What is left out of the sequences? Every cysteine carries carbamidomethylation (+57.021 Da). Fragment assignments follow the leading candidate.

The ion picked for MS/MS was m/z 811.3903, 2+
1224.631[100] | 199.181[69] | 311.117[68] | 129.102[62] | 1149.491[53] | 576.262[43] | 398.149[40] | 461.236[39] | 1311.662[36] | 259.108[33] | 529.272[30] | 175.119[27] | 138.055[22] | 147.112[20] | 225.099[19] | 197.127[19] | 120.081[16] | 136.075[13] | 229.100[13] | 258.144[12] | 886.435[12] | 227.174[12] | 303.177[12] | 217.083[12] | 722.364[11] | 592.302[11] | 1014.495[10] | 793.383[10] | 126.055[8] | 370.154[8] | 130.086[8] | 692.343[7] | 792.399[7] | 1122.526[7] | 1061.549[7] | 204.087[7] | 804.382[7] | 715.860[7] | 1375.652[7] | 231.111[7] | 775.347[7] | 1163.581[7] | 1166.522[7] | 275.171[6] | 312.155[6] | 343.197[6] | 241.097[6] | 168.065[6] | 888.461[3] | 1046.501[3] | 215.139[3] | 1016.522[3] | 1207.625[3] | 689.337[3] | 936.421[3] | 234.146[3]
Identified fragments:
* 175.119 = y1 +R
* 303.177 = y2 +Q
* 529.272 = y4 +PE
* 886.435 = y7 +TQQ
* 1014.495 = y8 +Q
* 1224.631 = y10 +PL
* 1311.662 = y11 +S
* 311.117 = b2 +(ac)-MH
* 398.149 = b3 +S
* 715.860 = y12-H2O++
* 370.154 = a3
* 343.197 = int(LQT)
Sequence: (ac)-MHSPLQTQQPEQR (99%)
Elemental formula: C67H108N22O23S
Mass error: -1.1 ppm
Order taken from the database: M1-H2, P4-L5, T7-Q9, P10-E11

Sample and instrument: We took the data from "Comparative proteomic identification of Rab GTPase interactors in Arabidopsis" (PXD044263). The sample was taken from Arabidopsis thaliana. The study sought candidate interactors of post-Golgi Rab GTPases in Arabidopsis roots. GFP-tagged RAB-A5c, RAB-A2a and RAB-G3f were pulled down with anti-GFP beads from crosslinked microsomes, with untagged wild-type Col-0 plants as control, about three replicates per line. Interactor lists were ranked by comparing the proteomes. Recorded for this sample: strain: Col-0; material: roots; treatment: naphthyl acetic acid; dose: 5 µM; time: 3 days after treatment (17 days growth); medium: 0.3x Murashige and Skoog, 1% sucrose, liquid; extract: anti-GFP co-immunoprecipitation of crosslinked microsomes. For digestion, trypsin was used. Spectra were acquired on Q Exactive.